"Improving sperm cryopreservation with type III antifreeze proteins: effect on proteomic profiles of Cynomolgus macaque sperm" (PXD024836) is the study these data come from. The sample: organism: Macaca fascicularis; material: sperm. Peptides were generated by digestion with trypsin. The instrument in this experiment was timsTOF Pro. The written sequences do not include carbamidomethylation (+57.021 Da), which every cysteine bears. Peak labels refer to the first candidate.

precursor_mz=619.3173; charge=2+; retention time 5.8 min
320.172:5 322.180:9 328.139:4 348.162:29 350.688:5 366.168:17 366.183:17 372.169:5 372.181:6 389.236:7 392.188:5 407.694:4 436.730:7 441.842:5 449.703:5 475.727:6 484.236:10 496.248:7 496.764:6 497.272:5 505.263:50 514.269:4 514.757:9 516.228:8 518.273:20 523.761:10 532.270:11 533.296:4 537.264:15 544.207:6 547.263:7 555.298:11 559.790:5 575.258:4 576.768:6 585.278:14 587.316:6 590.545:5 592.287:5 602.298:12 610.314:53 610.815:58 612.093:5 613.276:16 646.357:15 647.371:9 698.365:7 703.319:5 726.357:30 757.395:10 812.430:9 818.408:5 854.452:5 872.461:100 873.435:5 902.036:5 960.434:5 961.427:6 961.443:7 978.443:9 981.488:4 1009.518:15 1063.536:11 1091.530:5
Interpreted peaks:
348.162 b3-H2O
366.168 b3
389.236 y3
436.730 y7^2+
484.236 int(PEKE)
505.263 y8^2+
516.228 int(EKEE)
518.273 y4
537.264 b9-H2O^2+
610.314 precursor-H2O^2+
610.815 precursor-NH3^2+
613.276 int(PEKEE)
726.357 int(PEKEEL)
757.395 y6-H2O
854.452 y7-H2O
872.461 y7
960.434 b8-H2O
961.427 b8-NH3
978.443 b8
1009.518 y8
1063.536 a9
1091.530 b9
First choice: EVHPEKEELK, very strong
Calculated mass: 1236.6350 Da; Precursor error: -12.1 ppm; Bonds covered: 6 of 9; Neutral mass: 1236.620 Da; Specificity: one end was not made by the enzyme; Stretches of unproven order: E1-V2, P4-K6